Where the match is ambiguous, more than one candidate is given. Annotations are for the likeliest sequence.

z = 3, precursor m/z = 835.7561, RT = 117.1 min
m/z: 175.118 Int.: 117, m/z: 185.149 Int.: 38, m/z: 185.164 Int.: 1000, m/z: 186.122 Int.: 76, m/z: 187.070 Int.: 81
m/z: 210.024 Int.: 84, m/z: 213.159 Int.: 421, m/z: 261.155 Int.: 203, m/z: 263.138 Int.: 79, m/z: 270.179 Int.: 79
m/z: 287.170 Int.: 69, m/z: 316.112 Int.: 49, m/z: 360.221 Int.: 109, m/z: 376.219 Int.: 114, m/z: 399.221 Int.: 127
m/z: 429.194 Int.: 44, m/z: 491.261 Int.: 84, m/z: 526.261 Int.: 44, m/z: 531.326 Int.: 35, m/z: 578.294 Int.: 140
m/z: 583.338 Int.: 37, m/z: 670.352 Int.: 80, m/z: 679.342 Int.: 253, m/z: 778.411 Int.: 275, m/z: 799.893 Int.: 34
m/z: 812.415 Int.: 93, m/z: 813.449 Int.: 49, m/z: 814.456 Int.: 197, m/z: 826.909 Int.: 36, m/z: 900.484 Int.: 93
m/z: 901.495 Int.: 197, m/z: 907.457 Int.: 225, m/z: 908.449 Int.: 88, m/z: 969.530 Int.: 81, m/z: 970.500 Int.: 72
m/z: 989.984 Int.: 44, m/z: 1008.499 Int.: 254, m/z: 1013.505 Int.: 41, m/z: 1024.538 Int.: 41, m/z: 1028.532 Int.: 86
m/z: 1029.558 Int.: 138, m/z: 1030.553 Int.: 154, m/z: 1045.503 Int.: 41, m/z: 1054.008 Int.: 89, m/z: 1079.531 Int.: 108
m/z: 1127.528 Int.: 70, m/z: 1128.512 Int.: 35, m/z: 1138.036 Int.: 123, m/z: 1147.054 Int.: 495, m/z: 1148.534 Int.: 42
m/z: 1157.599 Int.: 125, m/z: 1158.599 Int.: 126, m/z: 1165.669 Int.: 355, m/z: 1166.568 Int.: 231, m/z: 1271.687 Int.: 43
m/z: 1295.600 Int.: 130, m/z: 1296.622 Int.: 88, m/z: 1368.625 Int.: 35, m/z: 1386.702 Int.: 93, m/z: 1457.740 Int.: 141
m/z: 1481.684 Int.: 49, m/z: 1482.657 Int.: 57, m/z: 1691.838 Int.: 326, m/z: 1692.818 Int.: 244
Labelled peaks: y2 = 261.155 | y3 = 360.221 | y4 = 491.261 | y5 = 578.294 | y6 = 679.342 | y7 = 778.411 | y8 = 907.457 | y9 = 1008.499 | y10 = 1079.531 | y11 = 1166.568 | y12 = 1295.600 | y13 = 1481.684 | y15 = 1691.838 | y19^2 = 1054.008 | y21^2 = 1147.054 | b2 = 213.159 | b3 = 270.179 | b4 = 399.221 | b12^2 = 670.352 | b15^2 = 799.893 | y19-17^2 = 1045.503 | y21-18^2 = 1138.036 | a2 = 185.164 | internal-GK = 186.122 | internal-GE = 187.070 | internal-TGK = 287.170 | internal-GEE = 316.112 | internal-IGEE = 429.194 | internal-PLWE = 526.261
Possible identities: {"VIGEETGKPLWESATEVTSMVNK": 0.99}
Share of listed intensity explained: 61%
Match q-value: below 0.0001
Organism: Pseudomonas aeruginosa
Measured neutral mass: 2504.246 Da

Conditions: Sample from Pseudomonas aeruginosa PAO1. The protein sample was treated with trypsin for digestion. Spectra from Q Exactive.